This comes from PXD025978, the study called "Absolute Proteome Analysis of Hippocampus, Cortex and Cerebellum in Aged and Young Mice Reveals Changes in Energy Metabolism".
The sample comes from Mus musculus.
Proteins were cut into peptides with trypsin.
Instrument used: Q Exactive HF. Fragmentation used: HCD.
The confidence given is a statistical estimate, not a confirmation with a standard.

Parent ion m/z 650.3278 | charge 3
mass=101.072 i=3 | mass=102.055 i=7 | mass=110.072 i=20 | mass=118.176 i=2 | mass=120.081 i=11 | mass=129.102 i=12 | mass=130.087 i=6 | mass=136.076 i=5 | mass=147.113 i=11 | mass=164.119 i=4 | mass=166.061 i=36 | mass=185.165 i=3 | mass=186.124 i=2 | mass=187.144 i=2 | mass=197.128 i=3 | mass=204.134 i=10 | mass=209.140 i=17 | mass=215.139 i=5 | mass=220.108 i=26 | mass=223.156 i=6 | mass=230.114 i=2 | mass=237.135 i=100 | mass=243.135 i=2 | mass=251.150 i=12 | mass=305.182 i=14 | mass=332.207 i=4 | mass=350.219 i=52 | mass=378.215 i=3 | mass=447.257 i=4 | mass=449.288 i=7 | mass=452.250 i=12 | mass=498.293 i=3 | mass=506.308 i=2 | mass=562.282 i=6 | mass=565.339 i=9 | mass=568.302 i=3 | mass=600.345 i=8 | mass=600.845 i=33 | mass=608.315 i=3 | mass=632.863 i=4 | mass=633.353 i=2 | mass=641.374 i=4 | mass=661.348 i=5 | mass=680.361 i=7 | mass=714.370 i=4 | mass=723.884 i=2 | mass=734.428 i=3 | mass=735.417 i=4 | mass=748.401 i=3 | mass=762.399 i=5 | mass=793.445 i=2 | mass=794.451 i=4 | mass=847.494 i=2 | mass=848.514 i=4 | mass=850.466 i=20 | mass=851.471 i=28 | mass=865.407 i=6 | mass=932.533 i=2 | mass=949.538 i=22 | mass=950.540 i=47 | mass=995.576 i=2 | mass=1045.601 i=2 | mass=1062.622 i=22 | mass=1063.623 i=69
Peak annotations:
147.113 → y(1) +K
447.257 → y(5)
562.282 → y(6) +D
661.348 → y(7) +V
762.399 → y(8) +T
865.407 → y(9) +C
243.135 → b(2) +EL
714.370 → b(6)
129.102 → y(1)-H2O
130.087 → y(1)-NH3
102.055 → a(1)
215.139 → a(2)
101.072 → immonium Q
Proposed sequence: ELETQLLEQCTVDTGAAK 0.90
Modified residues: none; Chemical formula: C81H137N21O32S; Precursor error: +8.0 ppm; Intensity explained: 10%; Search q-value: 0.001; Organism: Mus musculus; Measured neutral mass: 1947.962 Da; Residues the ladder does not order: E1-L2, E3-L6, L7-Q9, T14-A17
Probably mixed in: VHLVGIDIFTGK/2 at m/z 649.88, with y(2) 204.134, b(2) 237.135, y(3) 305.182, b(3) 350.219, b(4) 449.288, y(4) 452.250, b(5) 506.308, y(6) 680.361, y(7) 793.445, y(8) 850.466, y(9) 949.538, y(10) 1062.622